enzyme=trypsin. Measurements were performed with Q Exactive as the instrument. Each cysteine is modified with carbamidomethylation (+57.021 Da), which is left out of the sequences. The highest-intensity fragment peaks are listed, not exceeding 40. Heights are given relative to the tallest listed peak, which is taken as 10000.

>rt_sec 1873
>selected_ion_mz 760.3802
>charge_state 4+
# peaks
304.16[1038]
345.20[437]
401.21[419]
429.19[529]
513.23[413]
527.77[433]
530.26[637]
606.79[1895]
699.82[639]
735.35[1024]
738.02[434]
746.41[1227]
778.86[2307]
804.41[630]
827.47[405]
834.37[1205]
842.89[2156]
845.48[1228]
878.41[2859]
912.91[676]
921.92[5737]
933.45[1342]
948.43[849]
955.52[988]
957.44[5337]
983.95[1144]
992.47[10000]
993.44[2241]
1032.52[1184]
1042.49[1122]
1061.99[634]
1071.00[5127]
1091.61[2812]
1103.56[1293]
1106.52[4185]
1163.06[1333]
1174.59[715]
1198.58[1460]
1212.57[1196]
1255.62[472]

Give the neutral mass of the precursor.
3037.492 Da = 4 × (m/z − 1.00728).

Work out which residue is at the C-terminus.
Arginine [R].

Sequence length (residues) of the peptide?
Peptide length = 31 residues.

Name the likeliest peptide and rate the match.
ASGTNVIALAGVAASAQSAADHNATVDRDER
Assignment confidence: very strong

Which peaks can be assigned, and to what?
ion	m/z
y2	304.16
b6-17	513.23
b6	530.26
y10(2+)	606.79
y12(2+)	699.82
y13(2+)	735.35
y22(3+)	738.02
y14(2+)	778.86
b9	827.47
y15-17(2+)	834.37
y15(2+)	842.89
y16(2+)	878.41
y17-18(2+)	912.91
y17(2+)	921.92
y18-18(2+)	948.43
b11	955.52
y18(2+)	957.44
y19-18(2+)	983.95
y20(2+)	1042.49
y21-18(2+)	1061.99
y21(2+)	1071.00
y22(2+)	1106.52
y23(2+)	1163.06
y24(2+)	1198.58
y10	1212.57

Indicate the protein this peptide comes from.
Late embryogenesis abundant protein 32 (ECP31, Q9LJ95), residues 163 to 193; number of other genes with the same peptide: 2.

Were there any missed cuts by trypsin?
1, on the C-terminal side of R28.

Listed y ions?
y2, y10, y12, y13, y14, y15, y16, y17, y18, y20, y21, y22, y23 and y24.

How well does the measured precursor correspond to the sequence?
Against the calculated m/z of 760.3776, the error is +3.4 ppm.